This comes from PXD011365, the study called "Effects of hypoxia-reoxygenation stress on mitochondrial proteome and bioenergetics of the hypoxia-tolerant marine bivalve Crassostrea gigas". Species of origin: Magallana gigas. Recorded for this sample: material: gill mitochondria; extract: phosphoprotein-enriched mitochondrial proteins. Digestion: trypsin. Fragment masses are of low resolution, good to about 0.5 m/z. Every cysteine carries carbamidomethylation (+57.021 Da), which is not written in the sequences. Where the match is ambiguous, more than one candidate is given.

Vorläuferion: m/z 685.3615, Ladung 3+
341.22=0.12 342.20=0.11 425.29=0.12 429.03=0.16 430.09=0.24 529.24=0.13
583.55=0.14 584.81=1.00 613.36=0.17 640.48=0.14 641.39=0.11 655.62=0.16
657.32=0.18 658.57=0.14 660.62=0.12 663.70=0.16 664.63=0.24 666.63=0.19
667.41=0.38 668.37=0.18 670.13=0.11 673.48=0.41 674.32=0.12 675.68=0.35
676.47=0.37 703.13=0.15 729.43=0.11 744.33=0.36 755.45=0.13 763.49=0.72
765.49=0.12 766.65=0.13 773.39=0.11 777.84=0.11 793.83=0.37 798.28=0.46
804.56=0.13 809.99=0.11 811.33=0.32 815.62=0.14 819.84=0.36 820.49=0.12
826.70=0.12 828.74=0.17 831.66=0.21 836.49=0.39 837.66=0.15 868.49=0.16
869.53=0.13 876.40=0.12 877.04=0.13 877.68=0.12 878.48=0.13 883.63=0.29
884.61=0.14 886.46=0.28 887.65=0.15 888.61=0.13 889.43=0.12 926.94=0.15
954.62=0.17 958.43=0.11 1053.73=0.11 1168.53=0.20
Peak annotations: 425.29 is y3 +FMK; 744.33 is y6 +M(+15.99)AT; 958.43 is y8 +DV; 1168.53 is y10 +PI; 584.81 is y10++; 763.49 is y13++ +FPL; 819.84 is y14++ +I; 876.40 is y15++ +I; 926.94 is y16++ +T; 529.24 is b5; 676.47 is b6 +F; 773.39 is b7 +P; 886.46 is b8 +L; 729.43 is b13++; 815.62 is b15++ +AT; 954.62 is b17++ +FM; 868.49 is b8-H2O; 887.65 is b8 13C
Hits:
1) NSTIIFPLPIDVM(+15.99)ATFMK	highly likely
2) NSTIIFPLPIDVMATFM(+15.99)K	less likely
Same sequence; the site is what is uncertain.
Modifications: oxidation on M13 | Elemental formula: C95H152N20O26S2 | Theoretical neutral mass: 2053.0628 Da | Error: -0.1 ppm | Matched intensity: 36% | Backbone bonds with an ion: 12 of 17 | Observed mass: 2053.063 Da | Order taken from the database: N1-S2, P9-I10, D11-V12, A14-T15, F16-M17